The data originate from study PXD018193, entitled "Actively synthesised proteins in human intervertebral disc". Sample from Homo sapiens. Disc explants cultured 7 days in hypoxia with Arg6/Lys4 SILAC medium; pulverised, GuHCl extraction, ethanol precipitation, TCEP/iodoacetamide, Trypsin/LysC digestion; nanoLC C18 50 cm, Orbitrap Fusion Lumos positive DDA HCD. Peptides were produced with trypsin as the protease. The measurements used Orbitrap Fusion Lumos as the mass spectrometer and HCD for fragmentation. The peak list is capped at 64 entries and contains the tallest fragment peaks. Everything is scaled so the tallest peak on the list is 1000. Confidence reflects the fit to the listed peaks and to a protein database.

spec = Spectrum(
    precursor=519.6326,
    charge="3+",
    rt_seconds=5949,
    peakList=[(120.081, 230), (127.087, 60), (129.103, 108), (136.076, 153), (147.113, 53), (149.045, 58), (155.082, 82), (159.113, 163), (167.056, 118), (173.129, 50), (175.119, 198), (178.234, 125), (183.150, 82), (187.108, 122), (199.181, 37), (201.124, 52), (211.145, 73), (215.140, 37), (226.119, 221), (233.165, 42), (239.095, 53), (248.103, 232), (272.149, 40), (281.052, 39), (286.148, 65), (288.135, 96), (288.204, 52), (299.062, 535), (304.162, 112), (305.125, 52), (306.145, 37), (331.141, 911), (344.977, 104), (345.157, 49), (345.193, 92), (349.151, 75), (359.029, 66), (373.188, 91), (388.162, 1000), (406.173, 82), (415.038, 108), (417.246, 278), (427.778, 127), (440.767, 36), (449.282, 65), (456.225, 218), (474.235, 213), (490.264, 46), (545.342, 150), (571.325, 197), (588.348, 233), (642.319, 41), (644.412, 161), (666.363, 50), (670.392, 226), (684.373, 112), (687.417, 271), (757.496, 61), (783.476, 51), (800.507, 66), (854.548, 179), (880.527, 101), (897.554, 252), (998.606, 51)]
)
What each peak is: 175.12 = y1, 304.16 = y2, 417.25 = y3, 588.35 = y4, 687.42 = y5, 800.51 = y6, 897.55 = y7, 449.28 = y7(2+), 998.61 = y8, 187.11 = b2, 286.15 = y2-H2O, 571.33 = y4-NH3, 670.39 = y5-NH3, 783.48 = y6-NH3, 880.53 = y7-NH3, 440.77 = y7-NH3(2+), 159.11 = a2, 226.12 = internal PGA, 373.19 = internal PGAF, 474.24 = internal PGAFT, 120.08 = Imm-F
Top candidate: VSPGAFTPLVK(carb)LER
Match probability: 90%
Elemental formula: C71H117N19O20 | Calculated mass: 1555.8722 Da | Source protein: Decorin (DCN, P07585) | Position in protein: 120-133 | Measured neutral mass: 1555.876 Da | Stretches of unproven order: V1-S2, P3-F6